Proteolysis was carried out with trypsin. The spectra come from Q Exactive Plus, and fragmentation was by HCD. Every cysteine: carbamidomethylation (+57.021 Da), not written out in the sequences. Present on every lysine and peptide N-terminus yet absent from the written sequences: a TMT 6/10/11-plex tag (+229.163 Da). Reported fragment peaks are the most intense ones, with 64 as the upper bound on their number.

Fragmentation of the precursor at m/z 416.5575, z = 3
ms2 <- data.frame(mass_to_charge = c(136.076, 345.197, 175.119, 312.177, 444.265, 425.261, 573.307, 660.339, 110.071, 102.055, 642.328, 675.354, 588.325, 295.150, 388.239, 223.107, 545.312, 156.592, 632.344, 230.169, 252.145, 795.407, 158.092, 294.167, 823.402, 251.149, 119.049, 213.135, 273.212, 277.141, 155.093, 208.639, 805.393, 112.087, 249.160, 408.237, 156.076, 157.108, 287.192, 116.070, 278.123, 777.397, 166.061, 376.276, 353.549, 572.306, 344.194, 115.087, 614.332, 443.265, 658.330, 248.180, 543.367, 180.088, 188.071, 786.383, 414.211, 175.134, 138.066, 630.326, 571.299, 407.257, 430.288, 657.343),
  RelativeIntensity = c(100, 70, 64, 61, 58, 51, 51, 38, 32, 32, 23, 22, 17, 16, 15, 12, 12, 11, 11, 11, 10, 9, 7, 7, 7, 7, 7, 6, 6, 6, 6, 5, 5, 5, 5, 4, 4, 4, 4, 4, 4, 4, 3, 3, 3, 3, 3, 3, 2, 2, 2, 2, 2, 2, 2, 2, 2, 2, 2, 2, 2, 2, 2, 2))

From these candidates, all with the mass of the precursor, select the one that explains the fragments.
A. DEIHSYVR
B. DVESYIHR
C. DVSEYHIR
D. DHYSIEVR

B; DVESYIHR.

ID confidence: very high, 99%
Peak assignments: 136.076 (Y immonium) | 345.197 (b1) | 175.119 (y1) | 312.177 (y2) | 444.265 (b2) | 425.261 (y3) | 573.307 (b3) | 660.339 (b4) | 110.071 (H immonium) | 102.055 (E immonium) | 642.328 (b4-H2O) | 675.354 (y5) | 588.325 (y4) | 295.150 (y2-NH3) | 545.312 (a3) | 156.592 (y2++) | 632.344 (a4) | 230.169 (cleaved tag) | 795.407 (a5) | 158.092 (y1-NH3) | 294.167 (y2-H2O) | 823.402 (b5) | 251.149 (int(IH)) | 213.135 (y3++) | 805.393 (b5-H2O) | 112.087 (R-NH3 immonium) | 408.237 (y3-NH3) | 157.108 (y1-H2O) | 658.330 (y5-NH3) | 786.383 (y6-H2O) | 414.211 (int(YIH)) | 571.299 (y4-NH3) | 657.343 (y5-H2O)